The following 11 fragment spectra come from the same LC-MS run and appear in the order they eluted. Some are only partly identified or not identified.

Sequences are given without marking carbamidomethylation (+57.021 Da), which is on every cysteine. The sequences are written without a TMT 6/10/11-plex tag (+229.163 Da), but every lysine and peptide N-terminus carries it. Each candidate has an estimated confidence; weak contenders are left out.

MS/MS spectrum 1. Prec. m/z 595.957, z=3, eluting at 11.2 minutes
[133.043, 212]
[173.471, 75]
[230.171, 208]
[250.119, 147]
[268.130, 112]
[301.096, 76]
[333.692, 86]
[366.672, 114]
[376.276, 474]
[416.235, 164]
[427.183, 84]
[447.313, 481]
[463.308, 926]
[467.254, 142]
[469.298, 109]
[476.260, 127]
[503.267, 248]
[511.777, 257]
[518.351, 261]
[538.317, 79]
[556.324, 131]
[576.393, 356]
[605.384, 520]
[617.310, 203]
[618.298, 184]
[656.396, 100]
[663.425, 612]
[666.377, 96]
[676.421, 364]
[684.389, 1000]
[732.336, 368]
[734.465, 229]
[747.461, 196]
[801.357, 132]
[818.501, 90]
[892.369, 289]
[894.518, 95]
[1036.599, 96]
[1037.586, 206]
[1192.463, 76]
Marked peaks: C(cam) immonium at 133.04, tag ion at 230.17, y1 at 376.28, b2 at 416.24, y2 at 463.31, b3 at 503.27, y3 at 576.39, b4 at 617.31, y4 at 663.43, b5 at 732.34, y5 at 734.47, b6 at 892.37, b9-H2O at 1192.46
Plausible peptides:
1. DASNN[+0.9840]CCASLSK: leaning, 80%
2. DASN[+0.9840]NCCASLSK: doubtful, 20%
Localization is not certain.
Observed mass: 1784.849 Da

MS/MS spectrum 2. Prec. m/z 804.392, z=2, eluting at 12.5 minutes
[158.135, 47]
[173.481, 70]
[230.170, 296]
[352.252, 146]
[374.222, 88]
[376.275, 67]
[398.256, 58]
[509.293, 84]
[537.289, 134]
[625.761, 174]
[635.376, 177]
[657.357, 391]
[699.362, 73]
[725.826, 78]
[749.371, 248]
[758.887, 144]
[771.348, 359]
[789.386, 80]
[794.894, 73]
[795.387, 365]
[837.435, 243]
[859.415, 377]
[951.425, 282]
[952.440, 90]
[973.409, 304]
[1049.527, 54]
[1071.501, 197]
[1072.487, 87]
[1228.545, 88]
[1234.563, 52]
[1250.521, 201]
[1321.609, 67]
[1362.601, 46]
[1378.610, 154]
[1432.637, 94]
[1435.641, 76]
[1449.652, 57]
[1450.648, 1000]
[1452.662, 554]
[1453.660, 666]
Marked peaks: tag ion at 230.17, b2 at 374.22, y1 at 376.28, a3 at 509.29, b3 at 537.29, y3 at 635.38, b5 at 749.37, p-H2O(2+) at 795.39, y5 at 859.42, b7 at 973.41, y7 at 1071.50, b8 at 1072.49, y8 at 1234.56, y9 at 1321.61
Plausible peptides:
1. GSYPDSDVCK with a sodium ion in place of a proton (+21.982 Da) (unlocalised): fairly confident, 90%
Observed mass: 1606.769 Da

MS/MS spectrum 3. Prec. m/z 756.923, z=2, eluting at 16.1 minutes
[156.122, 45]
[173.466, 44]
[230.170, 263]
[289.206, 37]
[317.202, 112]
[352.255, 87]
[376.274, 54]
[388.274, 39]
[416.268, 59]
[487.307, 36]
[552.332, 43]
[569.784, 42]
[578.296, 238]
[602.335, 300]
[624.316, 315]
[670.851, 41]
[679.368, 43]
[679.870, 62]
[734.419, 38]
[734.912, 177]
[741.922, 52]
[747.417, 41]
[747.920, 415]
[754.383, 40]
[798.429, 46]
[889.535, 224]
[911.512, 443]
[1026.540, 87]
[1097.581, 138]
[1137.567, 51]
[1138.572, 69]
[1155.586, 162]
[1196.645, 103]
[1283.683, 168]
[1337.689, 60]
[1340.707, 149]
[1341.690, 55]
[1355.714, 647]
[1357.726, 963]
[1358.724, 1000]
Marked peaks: tag ion at 230.17, a1 at 289.21, b1 at 317.20, y1 at 376.27, a2 at 388.27, b2 at 416.27, b3 at 487.31, b4 at 624.32, p-H2O(2+) at 747.92, y6 at 889.54, y7 at 1026.54, y8 at 1097.58, b9 at 1137.57, b9 iso1 at 1138.57, y9 at 1196.65
Plausible peptides:
1. SVADLANTNK plus a sodium ion in place of a proton (+21.982 Da), site not determined: fairly confident, 90%
Observed mass: 1511.831 Da

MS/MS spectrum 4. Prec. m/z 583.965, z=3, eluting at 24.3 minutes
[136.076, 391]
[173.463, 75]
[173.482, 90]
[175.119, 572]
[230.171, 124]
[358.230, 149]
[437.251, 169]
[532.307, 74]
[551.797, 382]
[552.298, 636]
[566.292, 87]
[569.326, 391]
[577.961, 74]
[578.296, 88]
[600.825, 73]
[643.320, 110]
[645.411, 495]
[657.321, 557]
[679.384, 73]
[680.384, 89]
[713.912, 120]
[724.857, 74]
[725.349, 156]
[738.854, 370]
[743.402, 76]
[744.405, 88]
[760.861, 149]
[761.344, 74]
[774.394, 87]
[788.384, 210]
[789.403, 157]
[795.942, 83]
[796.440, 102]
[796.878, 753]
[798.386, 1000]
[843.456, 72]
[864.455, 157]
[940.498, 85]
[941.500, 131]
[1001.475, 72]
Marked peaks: -
Plausible peptides: no confident match
Observed mass: 1748.873 Da

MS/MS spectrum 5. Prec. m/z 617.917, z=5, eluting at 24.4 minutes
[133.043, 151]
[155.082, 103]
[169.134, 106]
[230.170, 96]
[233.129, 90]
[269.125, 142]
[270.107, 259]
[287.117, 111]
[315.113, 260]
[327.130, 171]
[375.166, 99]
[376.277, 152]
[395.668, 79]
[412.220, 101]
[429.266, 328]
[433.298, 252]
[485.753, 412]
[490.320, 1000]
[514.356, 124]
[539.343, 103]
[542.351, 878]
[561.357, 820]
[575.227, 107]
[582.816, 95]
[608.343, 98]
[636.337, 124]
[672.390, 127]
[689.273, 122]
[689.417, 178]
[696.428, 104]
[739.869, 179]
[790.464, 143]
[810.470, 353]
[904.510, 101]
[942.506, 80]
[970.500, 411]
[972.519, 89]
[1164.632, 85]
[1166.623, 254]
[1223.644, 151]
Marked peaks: C(cam) immonium at 133.04, internal PG at 155.08, tag ion at 230.17, internal PGN at 269.13, internal GPD at 270.11, internal PGC at 315.11, internal GPDG at 327.13, internal PYN at 375.17, y1 at 376.28, b2 at 429.27, y2 at 433.30, y3 at 490.32, a3 at 514.36, b3 at 542.35, y4 at 561.36, internal PGCPY at 575.23, y9(2+) at 582.82, y5-NH3 at 672.39, internal PGCPYN at 689.27, y5 at 689.42, b5 at 696.43, y12(2+) at 739.87, y6 at 790.46, b6 at 810.47, y7 at 904.51, a7 at 942.51, b7 at 970.50, y9 at 1164.63, b9 at 1166.62, b10 at 1223.64
Plausible peptides:
1. AQLPGNCPVGPDGLPGCPYNTQAGGK isolated at M+2: confident, 99%
Cleavages seen: 16 of 25
Observed mass: 3084.549 Da (M+2 peak)

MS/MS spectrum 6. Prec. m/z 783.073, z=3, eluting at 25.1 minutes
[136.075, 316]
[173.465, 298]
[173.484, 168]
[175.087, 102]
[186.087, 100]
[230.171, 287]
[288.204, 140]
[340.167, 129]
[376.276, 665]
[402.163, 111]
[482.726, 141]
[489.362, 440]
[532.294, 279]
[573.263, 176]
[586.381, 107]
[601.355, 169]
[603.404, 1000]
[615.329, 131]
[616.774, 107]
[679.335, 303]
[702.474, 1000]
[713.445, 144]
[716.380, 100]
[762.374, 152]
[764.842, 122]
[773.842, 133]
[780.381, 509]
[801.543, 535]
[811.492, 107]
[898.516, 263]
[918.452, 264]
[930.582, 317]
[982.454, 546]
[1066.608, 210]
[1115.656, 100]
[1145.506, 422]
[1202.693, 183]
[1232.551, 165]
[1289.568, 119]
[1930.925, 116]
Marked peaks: Y immonium at 136.08, internal GQ at 186.09, tag ion at 230.17, y1 at 376.28, internal SGQE at 402.16, y2 at 489.36, b3 at 532.29, y3-NH3 at 586.38, y3 at 603.40, b4-CH4SO at 615.33, b4 at 679.34, y4 at 702.47, b5-CH4SO at 716.38, b5-H2O at 762.37, b5 at 780.38, y5 at 801.54, b6-CH4SO at 918.45, y6 at 930.58, b6 at 982.45, y8 at 1115.66, b7 at 1145.51, y9 at 1202.69, b8 at 1232.55, b9 at 1289.57
Plausible peptides:
1. STNM[+15.9949]TW[+15.9949]YSGQEVVNLK: fairly confident, 90%
Cleavages seen: 13 of 15
Observed mass: 2346.197 Da

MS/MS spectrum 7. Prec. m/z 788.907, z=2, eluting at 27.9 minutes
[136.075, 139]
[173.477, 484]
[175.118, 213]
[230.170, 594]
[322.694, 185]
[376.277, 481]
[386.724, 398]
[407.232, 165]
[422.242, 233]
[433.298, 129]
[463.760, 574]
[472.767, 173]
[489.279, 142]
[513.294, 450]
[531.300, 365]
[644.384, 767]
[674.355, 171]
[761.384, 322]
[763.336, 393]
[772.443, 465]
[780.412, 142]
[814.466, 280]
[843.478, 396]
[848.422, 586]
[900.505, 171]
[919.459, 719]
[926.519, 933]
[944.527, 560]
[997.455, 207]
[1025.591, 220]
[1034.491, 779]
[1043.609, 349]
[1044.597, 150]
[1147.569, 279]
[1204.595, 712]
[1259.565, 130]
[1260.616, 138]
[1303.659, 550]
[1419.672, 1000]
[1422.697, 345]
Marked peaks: tag ion at 230.17, y1 at 376.28, y2 at 433.30, y5 at 814.47, b6 at 997.46
Plausible peptides:
1. AW[+31.9898]EDFSFGK: doubtful, 35%
Observed mass: 1575.799 Da

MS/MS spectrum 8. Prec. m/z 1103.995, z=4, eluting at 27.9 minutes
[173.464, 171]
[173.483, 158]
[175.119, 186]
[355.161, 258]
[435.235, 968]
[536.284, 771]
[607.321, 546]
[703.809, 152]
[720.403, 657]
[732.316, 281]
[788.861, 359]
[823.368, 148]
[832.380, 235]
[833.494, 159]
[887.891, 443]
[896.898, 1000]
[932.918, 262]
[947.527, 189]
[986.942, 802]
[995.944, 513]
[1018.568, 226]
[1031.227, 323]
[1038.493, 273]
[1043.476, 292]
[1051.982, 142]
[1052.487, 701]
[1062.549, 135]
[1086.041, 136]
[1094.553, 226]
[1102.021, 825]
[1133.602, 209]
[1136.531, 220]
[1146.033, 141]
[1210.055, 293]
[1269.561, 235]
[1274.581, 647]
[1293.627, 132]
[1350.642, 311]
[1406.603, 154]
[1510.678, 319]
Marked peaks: y1 at 175.12, internal PEQ at 355.16, y3 at 435.24, y4 at 536.28, y5 at 607.32, b9(2+) at 703.81, y6 at 720.40, b10(2+) at 732.32, b11(2+) at 788.86, b12-H2O(2+) at 823.37, b12(2+) at 832.38, y7 at 833.49, b13-H2O(2+) at 887.89, b13(2+) at 896.90, y16(2+) at 932.92, y8 at 947.53, b15-H2O(2+) at 986.94, b15(2+) at 995.94, y9 at 1018.57, b16-H2O(2+) at 1043.48, b16(2+) at 1052.49, b17(2+) at 1102.02, y10 at 1133.60, b18-H2O(2+) at 1136.53, b19(2+) at 1210.06, b8 at 1269.56, b20(2+) at 1274.58, y11 at 1293.63, y12 at 1350.64, b9 at 1406.60, y13 at 1510.68
Plausible peptides:
1. DLEYQCCAHGLSEPTLVSEEPEQCGCDANILATPYR isolated at M+1: leaning, 65%
2. DLEYQCCAHGLSEPTLVSEEPEQ[+0.9840]CGCDANILATPYR: doubtful, 25%
A deamidated peptide is hard to tell from a heavier isotope of the unmodified one.
Observed mass: 4411.951 Da (M+1 peak)

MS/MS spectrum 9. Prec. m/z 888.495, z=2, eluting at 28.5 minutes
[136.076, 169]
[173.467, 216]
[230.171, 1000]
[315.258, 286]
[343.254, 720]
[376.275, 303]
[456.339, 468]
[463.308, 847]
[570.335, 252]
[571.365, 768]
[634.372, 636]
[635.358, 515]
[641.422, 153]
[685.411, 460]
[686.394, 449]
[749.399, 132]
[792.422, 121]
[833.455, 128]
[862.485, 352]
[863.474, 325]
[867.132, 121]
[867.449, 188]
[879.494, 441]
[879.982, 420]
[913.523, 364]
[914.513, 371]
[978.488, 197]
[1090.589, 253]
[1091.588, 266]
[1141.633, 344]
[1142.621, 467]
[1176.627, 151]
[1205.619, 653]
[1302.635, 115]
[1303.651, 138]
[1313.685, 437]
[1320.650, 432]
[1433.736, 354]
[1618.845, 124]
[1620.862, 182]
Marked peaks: tag ion at 230.17, a1 at 315.26, b1 at 343.25, y1 at 376.28, b2 at 456.34, y2 at 463.31, b3 at 571.37, y4 at 634.37, b4 at 686.39, y5 at 749.40, y6 at 862.49, p-H2O(2+) at 879.49, p-NH3(2+) at 879.98, b6 at 914.51, y8 at 1090.59, y8 iso1 at 1091.59, b8 at 1142.62, y9 at 1205.62, y10-H2O at 1302.64, b10 at 1313.69, y10 at 1320.65, y11 at 1433.74
Plausible peptides:
1. ILN[+0.9840]DIDLDGNSK: confident, 99%
Cleavages seen: 9 of 11
Observed mass: 1774.975 Da

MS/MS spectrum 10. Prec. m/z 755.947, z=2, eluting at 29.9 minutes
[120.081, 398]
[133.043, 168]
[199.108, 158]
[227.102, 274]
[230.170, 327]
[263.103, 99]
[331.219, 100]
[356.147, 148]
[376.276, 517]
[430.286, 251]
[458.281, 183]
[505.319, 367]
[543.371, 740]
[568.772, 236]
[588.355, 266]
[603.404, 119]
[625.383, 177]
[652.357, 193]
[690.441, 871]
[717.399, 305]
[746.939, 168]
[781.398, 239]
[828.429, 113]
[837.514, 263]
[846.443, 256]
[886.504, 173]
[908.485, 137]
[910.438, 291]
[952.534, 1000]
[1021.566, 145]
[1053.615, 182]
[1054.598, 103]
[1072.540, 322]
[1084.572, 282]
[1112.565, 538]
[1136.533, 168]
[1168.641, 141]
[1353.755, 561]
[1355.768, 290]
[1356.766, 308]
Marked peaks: tag ion at 230.17, y1 at 376.28, a2 at 430.29, b2 at 458.28, a3 at 543.37, y3 at 603.40, p-H2O(2+) at 746.94, b6 at 908.49, y7 at 1053.62, y8 at 1168.64
Plausible peptides:
1. LDILSDNIK + a sodium ion in place of a proton (+21.982 Da) (site open): tentative, 50%
Observed mass: 1509.879 Da

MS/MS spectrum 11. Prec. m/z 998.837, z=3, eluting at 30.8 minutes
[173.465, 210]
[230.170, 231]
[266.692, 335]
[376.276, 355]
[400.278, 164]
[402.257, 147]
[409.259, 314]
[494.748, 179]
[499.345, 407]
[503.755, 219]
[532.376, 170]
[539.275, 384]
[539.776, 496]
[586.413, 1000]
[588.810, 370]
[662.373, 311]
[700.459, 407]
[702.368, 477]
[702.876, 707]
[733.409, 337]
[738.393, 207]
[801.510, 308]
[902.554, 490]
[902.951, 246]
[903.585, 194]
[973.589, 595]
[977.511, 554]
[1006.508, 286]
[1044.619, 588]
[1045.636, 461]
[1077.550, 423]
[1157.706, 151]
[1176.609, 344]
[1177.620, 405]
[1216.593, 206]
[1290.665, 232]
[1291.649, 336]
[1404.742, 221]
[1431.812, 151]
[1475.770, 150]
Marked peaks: tag ion at 230.17, y2(2+) at 266.69, b2 at 400.28, y5(2+) at 409.26, b3 at 499.35, y2 at 532.38, p-CH4SO(3+) at 977.51
Plausible peptides:
1. GLVPLSNTN[+0.9840]GESWCM[+15.9949]GLDGLDKR: doubtful, 25%
2. GLVPLSN[+0.9840]TNGESWCM[+15.9949]GLDGLDKR: doubtful, 5%
Observed mass: 2993.489 Da

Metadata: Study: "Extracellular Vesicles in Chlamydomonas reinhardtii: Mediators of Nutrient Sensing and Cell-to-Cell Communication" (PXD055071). Source species: Chlamydomonas reinhardtii. Conditions of this sample: material: extracellular vesicles from culture medium. The proteins were cleaved with trypsin. Spectra from Orbitrap Fusion, fragmentation method HCD.